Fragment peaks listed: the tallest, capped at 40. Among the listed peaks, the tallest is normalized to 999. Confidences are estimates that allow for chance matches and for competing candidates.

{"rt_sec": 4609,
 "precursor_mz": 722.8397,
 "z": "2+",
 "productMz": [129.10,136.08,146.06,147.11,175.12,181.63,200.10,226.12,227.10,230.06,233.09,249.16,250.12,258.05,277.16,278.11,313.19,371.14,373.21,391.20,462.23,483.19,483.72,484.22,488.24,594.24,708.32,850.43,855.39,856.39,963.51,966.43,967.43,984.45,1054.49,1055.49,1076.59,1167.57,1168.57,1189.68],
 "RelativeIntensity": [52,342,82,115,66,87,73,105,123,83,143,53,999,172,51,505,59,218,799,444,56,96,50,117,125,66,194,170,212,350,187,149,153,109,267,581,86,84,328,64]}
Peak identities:
m/z 147.11: y1
m/z 373.21: y3
m/z 488.24: y4
m/z 708.32: y6
m/z 855.39: y7
m/z 1054.49: y9
m/z 1167.57: y10
m/z 278.11: b2
m/z 391.20: b3
m/z 462.23: b4
m/z 129.10: y1-H2O
m/z 966.43: y8-NH3
m/z 250.12: a2
m/z 200.10: internal-AQ
m/z 227.10: internal-PE
m/z 249.16: internal-YL-CO
m/z 277.16: internal-YL
m/z 313.19: internal-LAQ
m/z 483.19: internal-FGYD
m/z 136.08: imm. Y
m/z 967.43: y8-NH3 iso1
Peptide: NYLAQFGYDPEK 99%
Mods: none; Mass error: -1.5 ppm; Intensity explained: 62%; Backbone bonds with an ion: 8 of 11; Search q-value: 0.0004; Observed mass: 1443.665 Da

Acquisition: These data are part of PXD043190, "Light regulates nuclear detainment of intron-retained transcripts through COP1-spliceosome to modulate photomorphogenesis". Sample: Arabidopsis thaliana. Conditions of this sample: genotype: DCS3 overexpression (HA tag); treatment: immunoprecipitation bait DCS3 (HA tag). Digested with trypsin. Spectra were acquired by HCD fragmentation; the instrument was Orbitrap Fusion.